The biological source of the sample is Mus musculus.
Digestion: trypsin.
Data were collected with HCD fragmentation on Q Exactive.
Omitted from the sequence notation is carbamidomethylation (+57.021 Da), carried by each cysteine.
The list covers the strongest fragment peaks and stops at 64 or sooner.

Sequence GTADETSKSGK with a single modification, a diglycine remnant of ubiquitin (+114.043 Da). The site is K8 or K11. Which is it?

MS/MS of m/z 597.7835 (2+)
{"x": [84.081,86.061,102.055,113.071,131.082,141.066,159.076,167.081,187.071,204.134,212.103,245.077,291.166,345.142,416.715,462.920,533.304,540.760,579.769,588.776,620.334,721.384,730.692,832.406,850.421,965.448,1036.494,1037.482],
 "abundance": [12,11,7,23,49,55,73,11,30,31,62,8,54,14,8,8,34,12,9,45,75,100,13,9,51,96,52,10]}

Evidence: y2 at 204.134 and y3 at 291.166. Fits K8. Does not fit K11. It is on K8, making the peptide GTADETSK[GG]SGK.

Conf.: 0.99
Interpreted peaks:
* 721.384 = y6
* 965.448 = y8
* 620.334 = y5
* 159.076 = b2
* 212.103 = b3-H2O
* 141.066 = b2-H2O
* 291.166 = y3
* 1036.494 = y9
* 850.421 = y7
* 131.082 = a2
* 588.776 = prec-H2O++
* 533.304 = y4
* 204.134 = y2
* 187.071 = internal AD
* 345.142 = b4
* 84.081 = imm K-NH3
* 832.406 = y7-H2O
* 245.077 = internal DE
* 416.715 = y7-H2O++
* 102.055 = imm E